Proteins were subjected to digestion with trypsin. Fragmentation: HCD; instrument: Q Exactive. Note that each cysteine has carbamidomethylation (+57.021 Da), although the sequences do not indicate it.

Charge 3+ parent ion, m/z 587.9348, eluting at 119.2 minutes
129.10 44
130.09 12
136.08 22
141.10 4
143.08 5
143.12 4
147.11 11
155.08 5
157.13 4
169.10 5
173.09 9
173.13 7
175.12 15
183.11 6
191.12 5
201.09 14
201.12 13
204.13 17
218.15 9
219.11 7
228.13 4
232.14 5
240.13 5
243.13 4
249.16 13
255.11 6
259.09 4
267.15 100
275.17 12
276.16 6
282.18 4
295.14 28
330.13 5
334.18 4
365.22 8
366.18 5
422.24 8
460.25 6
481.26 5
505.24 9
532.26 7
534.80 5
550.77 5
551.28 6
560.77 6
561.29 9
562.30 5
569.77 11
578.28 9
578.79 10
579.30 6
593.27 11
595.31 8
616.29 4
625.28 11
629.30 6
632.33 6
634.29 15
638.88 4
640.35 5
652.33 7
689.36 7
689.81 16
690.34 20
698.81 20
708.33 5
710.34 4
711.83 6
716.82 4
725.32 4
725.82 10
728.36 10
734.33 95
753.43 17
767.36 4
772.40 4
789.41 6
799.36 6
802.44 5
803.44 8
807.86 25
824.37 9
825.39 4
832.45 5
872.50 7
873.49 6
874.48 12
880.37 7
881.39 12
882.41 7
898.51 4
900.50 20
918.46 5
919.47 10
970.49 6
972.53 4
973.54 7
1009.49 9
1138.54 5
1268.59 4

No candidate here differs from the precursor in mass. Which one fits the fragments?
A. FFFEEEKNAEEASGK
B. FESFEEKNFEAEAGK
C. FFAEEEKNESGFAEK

The answer is C. Ion types: b and y; matched: 5 for A, 4 for B and 15 for C.

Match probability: 99%
Peaks accounted for: y(1)-H2O 129.10, y(1)-NH3 130.09, y(1) 147.11, internal AE-CO 173.09, internal FA-CO 191.12, internal AE 201.09, internal FA 219.11, internal EE 259.09, a(2) 267.15, y(2) 276.16, b(2) 295.14, internal AEE 330.13, b(3) 366.18, y(9)^2 505.24, y(5) 551.28, y(10)-H2O^2 560.77, y(10)^2 569.77, y(11)-H2O^2 625.28, y(11)^2 634.29, y(12)-H2O^2 689.81, y(12)^2 698.81, y(13)-H2O^2 725.32, y(13)-NH3^2 725.82, y(13)^2 734.33, y(7) 767.36, y(14)-NH3^2 799.36, y(14)^2 807.86, b(7) 881.39, y(9) 1009.49, y(10) 1138.54